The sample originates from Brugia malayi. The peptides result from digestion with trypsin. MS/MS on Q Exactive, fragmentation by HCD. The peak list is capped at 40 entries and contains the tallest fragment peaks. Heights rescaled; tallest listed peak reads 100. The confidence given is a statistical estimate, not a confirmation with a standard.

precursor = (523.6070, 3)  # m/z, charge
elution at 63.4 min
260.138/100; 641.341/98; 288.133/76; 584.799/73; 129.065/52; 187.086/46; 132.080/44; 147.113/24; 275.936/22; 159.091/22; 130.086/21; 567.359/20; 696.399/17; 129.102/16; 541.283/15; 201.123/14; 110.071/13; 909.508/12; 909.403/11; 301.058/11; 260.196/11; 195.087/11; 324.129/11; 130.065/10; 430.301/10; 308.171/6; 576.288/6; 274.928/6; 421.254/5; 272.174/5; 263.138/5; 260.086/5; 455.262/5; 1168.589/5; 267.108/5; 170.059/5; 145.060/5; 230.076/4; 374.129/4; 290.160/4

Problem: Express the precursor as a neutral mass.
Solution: From (m/z − 1.00728) × 3 we get 1567.799 Da.

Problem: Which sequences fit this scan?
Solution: {"TWISGDNVEHGIIK": "99%"}

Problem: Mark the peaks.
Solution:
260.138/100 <a2>; 641.341/98 <y12²⁺>; 288.133/76 <b2>; 584.799/73 <y11²⁺>; 129.065/52 <?>; 187.086/46 <?>; 132.080/44 <?>; 147.113/24 <y1>; 275.936/22 <?>; 159.091/22 <imm. W>; 130.086/21 <y1-NH3>; 567.359/20 <y5>; 696.399/17 <y6>; 129.102/16 <y1-H2O>; 541.283/15 <y10²⁺>; 201.123/14 <int. IS>; 110.071/13 <imm. H>; 909.508/12 <y8>; 909.403/11 <?>; 301.058/11 <?>; 260.196/11 <y2>; 195.087/11 <int. HG>; 324.129/11 <int. EHG>; 130.065/10 <?>; 430.301/10 <y4>; 308.171/6 <int. HGI>; 576.288/6 <y11-NH3²⁺>; 274.928/6 <?>; 421.254/5 <int. HGII>; 272.174/5 <?>; 263.138/5 <?>; 260.086/5 <int. SGD>; 455.262/5 <y8²⁺>; 1168.589/5 <y11>; 267.108/5 <int. EH>; 170.059/5 <?>; 145.060/5 <int. SG>; 230.076/4 <int. DN>; 374.129/4 <int. SGDN>; 290.160/4 <?>

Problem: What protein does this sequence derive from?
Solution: Endo/exonuclease/phosphatase domain-containing protein (Bm3374, A0A4E9FXP7), residues 5 to 18.